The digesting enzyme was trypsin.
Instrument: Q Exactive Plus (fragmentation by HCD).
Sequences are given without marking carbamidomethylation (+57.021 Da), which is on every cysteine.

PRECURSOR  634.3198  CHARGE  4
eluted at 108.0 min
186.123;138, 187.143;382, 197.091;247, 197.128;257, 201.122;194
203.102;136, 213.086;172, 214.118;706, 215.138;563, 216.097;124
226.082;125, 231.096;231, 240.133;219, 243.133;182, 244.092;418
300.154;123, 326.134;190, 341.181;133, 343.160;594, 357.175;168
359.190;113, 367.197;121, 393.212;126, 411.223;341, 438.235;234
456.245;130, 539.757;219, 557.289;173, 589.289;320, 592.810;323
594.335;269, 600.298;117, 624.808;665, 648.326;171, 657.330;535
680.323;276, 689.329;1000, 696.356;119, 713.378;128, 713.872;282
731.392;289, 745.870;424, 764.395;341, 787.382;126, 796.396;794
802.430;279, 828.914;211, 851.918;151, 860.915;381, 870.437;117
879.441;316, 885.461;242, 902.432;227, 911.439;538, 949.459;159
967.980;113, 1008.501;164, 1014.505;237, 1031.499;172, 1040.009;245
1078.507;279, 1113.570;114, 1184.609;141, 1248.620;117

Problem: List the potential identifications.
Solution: VNQ(deam)IGSLTETLEAVEM(ox)AHRAGYK
Confidence: confident, 98%

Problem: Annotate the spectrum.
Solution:
m/z 186.12: a2+
m/z 187.14: internal LT-CO
m/z 197.09: b2-NH3+
m/z 197.13: internal LT-H2O
m/z 201.12: internal SL
m/z 203.10: internal TE-CO
m/z 213.09: internal TE-H2O
m/z 214.12: b2+
m/z 215.14: internal LT
m/z 216.10: internal NQ(deam)-CO
m/z 231.10: internal TE
m/z 243.13: internal Q(deam)I
m/z 244.09: internal NQ(deam)
m/z 300.15: internal Q(deam)IG
m/z 326.13: b3-NH3+
m/z 343.16: b3+
m/z 357.18: internal NQ(deam)I
m/z 359.19: internal GSLT
m/z 367.20: y3+
m/z 438.24: y4+
m/z 456.25: b4+
m/z 539.76: y9++
m/z 557.29: y10-CH4SO++
m/z 589.29: y10++
m/z 592.81: y11-CH4SO++
m/z 594.34: y5+
m/z 600.30: b6+
m/z 624.81: y11++
m/z 657.33: y12-CH4SO++
m/z 680.32: y12-H2O++
m/z 689.33: y12++
m/z 696.36: b7-NH3+
m/z 713.38: b7+
m/z 713.87: y13-CH4SO++
m/z 731.39: y6+
m/z 745.87: y13++
m/z 764.40: y14-CH4SO++
m/z 787.38: y14-H2O++
m/z 796.40: y14++
m/z 802.43: y7+
m/z 828.91: y15-CH4SO++
m/z 851.92: y15-H2O++
m/z 860.92: y15++
m/z 879.44: y16-CH4SO++
m/z 885.46: y8-CH4SO+
m/z 902.43: y16-H2O++
m/z 911.44: y16++
m/z 949.46: y8+
m/z 967.98: y17++
m/z 1014.51: y9-CH4SO+
m/z 1031.50: y19-NH3++
m/z 1040.01: y19++
m/z 1078.51: y9+
m/z 1113.57: y10-CH4SO+
m/z 1184.61: y11-CH4SO+
m/z 1248.62: y11+

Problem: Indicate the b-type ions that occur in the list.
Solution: b2, b3, b4, b6 and b7.

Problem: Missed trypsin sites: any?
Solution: Uncut after R19; total 1.

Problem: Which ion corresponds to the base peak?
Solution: m/z 689.329 is y12++: the last 12 residues (EAVEMAHRAGYK), charge 2+.